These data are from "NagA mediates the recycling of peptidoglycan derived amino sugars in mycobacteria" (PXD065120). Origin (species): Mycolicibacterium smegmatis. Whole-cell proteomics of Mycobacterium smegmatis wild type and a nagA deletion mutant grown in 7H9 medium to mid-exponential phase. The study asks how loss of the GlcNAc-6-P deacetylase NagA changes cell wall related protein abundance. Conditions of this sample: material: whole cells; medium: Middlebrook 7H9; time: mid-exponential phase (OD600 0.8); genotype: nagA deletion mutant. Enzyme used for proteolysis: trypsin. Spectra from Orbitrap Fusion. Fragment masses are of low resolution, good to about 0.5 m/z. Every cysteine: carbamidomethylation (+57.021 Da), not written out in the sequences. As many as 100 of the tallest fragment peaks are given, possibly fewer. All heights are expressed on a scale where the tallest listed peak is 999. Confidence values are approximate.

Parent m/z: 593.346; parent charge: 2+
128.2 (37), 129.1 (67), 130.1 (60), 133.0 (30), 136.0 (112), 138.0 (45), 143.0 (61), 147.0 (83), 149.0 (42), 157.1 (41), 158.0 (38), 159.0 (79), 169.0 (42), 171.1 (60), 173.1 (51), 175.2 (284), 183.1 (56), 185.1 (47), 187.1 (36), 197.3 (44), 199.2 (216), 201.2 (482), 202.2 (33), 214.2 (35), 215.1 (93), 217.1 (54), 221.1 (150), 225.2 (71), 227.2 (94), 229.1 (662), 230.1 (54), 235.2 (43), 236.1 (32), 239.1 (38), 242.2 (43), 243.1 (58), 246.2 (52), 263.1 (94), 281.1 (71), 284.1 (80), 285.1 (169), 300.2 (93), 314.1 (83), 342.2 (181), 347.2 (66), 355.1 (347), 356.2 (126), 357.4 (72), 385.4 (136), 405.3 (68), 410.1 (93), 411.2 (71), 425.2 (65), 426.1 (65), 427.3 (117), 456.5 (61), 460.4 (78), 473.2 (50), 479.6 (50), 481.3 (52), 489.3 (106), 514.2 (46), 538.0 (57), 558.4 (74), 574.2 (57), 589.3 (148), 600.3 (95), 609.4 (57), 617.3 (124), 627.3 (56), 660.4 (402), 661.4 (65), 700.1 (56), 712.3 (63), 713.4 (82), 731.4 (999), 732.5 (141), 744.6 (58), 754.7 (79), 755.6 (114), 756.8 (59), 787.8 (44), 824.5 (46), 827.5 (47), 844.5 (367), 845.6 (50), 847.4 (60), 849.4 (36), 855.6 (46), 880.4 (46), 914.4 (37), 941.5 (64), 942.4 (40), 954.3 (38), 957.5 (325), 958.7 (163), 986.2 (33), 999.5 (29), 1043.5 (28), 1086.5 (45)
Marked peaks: 157.1 [y1-H2O] | 175.2 [y1] | 201.2 [a2] | 229.1 [b2] | 314.1 [a3] | 342.2 [b3] | 347.2 [y3] | 427.3 [a4] | 460.4 [y4] | 589.3 [y5] | 660.4 [y6] | 661.4 [y6 13C] | 713.4 [y7-H2O] | 731.4 [y7] | 732.5 [y7 13C] | 827.5 [y8-NH3] | 844.5 [y8] | 845.6 [y8 13C] | 957.5 [y9] | 958.7 [y9 13C]
Leading candidate: VELLAAEIATR 0.99
Modifications: none
Elemental formula: C52H92N14O17
Calculated monoisotopic mass: 1184.6765 Da
Backbone bonds with an ion: 8 of 10
Protein match: Phosphoenolpyruvate carboxylase (ppc, A0QWX4)
Location: 459-469
Species: Mycolicibacterium smegmatis
Observed mass: 1184.677 Da
Stretches of unproven order: V1-E2, A9-T10